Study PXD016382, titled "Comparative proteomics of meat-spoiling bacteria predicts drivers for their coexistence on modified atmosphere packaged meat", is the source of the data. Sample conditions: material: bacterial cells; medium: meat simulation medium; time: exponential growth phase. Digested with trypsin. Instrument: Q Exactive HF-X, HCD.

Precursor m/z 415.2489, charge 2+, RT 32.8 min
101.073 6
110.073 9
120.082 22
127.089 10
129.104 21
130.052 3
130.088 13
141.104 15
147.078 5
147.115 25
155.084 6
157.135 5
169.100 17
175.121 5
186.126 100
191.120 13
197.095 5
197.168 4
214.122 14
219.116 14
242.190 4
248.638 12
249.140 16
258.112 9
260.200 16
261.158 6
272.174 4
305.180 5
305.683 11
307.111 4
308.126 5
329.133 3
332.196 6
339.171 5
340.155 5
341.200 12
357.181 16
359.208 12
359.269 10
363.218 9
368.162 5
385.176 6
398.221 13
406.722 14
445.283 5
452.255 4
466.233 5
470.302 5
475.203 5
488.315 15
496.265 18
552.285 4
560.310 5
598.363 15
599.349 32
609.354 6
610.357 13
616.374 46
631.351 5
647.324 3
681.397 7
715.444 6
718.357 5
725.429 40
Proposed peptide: NVQEVLK
Estimated confidence: 99%
Next best: none
Molecular formula: C36H64N10O12 | Calculated mass: 828.4705 Da | Error: +15.3 ppm | Intensity explained: 48% | Cleavages seen: 6 of 6 | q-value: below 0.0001 | Precursor neutral mass: 828.483 Da | Residues whose order the peaks leave open: none
Ions assigned: 101.073 is imm. Q | 129.104 is y1-H2O | 130.088 is y1-NH3 | 147.115 is y1 | 186.126 is a2 | 197.095 is b2-NH3 | 214.122 is b2 | 242.190 is y2-H2O | 258.112 is int QE | 260.200 is y2 | 339.171 is int VQE-H2O | 357.181 is int VQE | 359.269 is y3 | 470.302 is y4-H2O | 488.315 is y4 | 552.285 is b5-H2O | 598.363 is y5-H2O | 599.349 is y5-NH3 | 616.374 is y5 | 715.444 is y6